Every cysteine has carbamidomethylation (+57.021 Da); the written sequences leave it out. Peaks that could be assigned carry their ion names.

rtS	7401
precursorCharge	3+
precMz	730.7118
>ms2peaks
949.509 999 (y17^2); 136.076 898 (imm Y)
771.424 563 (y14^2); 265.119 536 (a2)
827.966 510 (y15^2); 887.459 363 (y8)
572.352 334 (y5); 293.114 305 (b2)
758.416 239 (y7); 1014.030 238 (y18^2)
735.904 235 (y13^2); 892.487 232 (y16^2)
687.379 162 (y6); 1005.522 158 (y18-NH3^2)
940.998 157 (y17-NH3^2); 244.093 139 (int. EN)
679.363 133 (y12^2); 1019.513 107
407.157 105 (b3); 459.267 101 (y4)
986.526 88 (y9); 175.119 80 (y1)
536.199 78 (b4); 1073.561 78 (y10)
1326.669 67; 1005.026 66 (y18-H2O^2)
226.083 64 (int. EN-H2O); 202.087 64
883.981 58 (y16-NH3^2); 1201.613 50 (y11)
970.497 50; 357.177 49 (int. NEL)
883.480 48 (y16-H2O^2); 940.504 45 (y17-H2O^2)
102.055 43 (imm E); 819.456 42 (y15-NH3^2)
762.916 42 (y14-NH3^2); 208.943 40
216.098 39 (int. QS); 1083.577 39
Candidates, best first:
1) YENELALRQSVEADINGLR | 0.99
Mods: none | Elemental formula: C93H152N28O33 | Mass error: +2.7 ppm | Bond coverage: 16 of 18 | Organism: Homo sapiens | Neutral mass: 2189.114 Da | Order not shown by the fragments: N16-L18

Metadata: Source species: Homo sapiens. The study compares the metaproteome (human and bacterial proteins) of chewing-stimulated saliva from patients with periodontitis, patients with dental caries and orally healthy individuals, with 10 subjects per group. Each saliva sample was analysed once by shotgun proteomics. Conditions of this sample: material: stimulated saliva; extract: LysC and trypsin digest; method: nano-LC C18 reversed phase, Q Exactive HF, top12 DDA HCD. The protease here was trypsin. Fragmentation type: HCD.